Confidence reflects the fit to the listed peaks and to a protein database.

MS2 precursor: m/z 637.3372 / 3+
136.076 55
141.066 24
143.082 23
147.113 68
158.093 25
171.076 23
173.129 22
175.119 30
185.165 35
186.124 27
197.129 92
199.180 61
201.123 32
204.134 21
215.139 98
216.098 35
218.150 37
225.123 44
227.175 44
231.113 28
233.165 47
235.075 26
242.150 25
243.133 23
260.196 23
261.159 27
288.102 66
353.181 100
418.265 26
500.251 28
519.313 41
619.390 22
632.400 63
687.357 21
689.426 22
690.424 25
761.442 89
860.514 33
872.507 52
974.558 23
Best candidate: ELQFLSM(ox)ANVELTSLAK
Certainty: 99%
Molecular formula: C84H140N20O28S; Monoisotopic mass: 1908.9867 Da; Precursor mass error: +1.6 ppm; Matched intensity: 52%; Protein: Acidic leucine-rich nuclear phosphoprotein 32 family member (ANP32E, H0Z287); Location: 43-59; Measured neutral mass: 1908.990 Da
Fragment ions: b_3-H2O 353.18, a_2 215.14, y_7 761.44, y_1 147.11, y_6 632.40, internal FL-CO 233.17, b_2-H2O 225.12, y_5 519.31, y_2 218.15, y_8 860.51, y_2-NH3 201.12, b_4-H2O 500.25, internal FL 261.16, internal SM(ox) 235.08, y_4 418.27, internal LQ 242.15, b_2 243.13, y_9 974.56

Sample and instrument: The material is from Taeniopygia guttata. The study characterises the germline-restricted chromosome (GRC) of the zebra finch and tests whether GRC-linked gene paralogs are translated. Testes from seven males and ovaries from two females were analysed by gel-fractionated shotgun proteomics, searching for peptides specific to GRC-linked versus autosomal paralogs. Sample conditions: run type: fraction series; extract: RIPA buffer protein extract, SDS-PAGE in-gel tryptic digest. The proteins underwent trypsin digestion. Which instrument and fragmentation? Q Exactive and HCD.